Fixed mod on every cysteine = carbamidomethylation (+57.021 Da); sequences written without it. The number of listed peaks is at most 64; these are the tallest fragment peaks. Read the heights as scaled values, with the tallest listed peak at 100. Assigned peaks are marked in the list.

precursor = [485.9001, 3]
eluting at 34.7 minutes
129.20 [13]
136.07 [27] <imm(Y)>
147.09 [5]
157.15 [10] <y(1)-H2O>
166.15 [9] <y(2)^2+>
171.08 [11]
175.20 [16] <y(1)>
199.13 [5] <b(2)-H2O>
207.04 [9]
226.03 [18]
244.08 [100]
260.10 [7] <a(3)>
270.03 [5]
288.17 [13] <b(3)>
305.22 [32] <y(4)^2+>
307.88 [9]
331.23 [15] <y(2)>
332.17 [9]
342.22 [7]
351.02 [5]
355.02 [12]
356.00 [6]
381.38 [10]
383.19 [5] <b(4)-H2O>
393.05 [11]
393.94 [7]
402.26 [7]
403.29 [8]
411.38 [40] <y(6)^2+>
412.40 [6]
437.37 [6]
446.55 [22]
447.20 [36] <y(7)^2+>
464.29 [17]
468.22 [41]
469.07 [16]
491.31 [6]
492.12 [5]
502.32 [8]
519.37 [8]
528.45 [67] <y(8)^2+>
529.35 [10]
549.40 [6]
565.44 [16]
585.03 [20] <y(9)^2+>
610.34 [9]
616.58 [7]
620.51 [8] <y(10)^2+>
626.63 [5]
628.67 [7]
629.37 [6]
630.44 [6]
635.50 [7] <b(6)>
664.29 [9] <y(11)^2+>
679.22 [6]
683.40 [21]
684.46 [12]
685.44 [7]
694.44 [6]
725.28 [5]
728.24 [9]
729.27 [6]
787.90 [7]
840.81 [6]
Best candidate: ESALYAPDYDRR (99%)
Modified residues: none; Calculated monoisotopic mass: 1454.6790 Da; Intensity explained: 37%; Bond coverage: 9 of 11; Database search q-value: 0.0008; Neutral mass: 1454.678 Da; Order not fixed by the main ion series: P7-D8, Y9-D10

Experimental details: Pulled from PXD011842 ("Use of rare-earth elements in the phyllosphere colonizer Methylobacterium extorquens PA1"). Organism(s): Methylorubrum extorquens PA1. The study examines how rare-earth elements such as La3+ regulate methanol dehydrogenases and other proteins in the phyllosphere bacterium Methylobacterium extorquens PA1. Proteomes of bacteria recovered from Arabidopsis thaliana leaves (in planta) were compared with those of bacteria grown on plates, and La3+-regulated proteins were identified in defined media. Experimental condition: strain: PA1; material: bacterial cells. Digest: trypsin. Instrument: Orbitrap Fusion; fragmentation: HCD. Fragments were measured at unit resolution, so match them within 0.5 m/z.